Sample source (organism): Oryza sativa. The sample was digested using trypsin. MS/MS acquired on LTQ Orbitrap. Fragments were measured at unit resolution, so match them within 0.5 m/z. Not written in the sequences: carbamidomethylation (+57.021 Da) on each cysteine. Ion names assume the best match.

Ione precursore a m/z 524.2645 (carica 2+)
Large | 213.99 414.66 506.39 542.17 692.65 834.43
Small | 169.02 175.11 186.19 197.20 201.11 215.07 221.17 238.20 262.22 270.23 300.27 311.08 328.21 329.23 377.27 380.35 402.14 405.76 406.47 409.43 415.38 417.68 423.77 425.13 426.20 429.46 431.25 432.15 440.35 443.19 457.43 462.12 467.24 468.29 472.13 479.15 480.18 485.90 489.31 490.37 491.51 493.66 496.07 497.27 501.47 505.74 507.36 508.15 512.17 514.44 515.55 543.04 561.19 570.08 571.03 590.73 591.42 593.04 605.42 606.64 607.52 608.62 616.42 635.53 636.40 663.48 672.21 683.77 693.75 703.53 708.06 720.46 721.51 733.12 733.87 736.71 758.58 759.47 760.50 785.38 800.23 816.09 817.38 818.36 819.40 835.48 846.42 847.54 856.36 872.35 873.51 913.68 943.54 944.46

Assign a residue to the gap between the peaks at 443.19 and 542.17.
A difference of 98.98 is observed; it matches valine (V), residue mass 99.07.

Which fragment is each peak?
[(175.11, "y1 +R"), (506.39, "y4 +PYA"), (605.42, "y5 +V"), (720.46, "y6 +D"), (834.43, "y7 +N"), (213.99, "b2 +NV"), (443.19, "b4 +ND"), (542.17, "b5 +V"), (873.51, "b8 +PYA"), (489.31, "y4-NH3"), (817.38, "y7-NH3"), (425.13, "b4-H2O"), (426.20, "b4-NH3"), (186.19, "a2"), (515.55, "parent-H2O^2"), (490.37, "y4-NH3 isotope"), (507.36, "y4 isotope"), (543.04, "b5 isotope"), (721.51, "y6 isotope"), (818.36, "y7-NH3 isotope"), (835.48, "y7 isotope")]

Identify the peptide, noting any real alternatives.
NVNDVPYAR, probability 0.99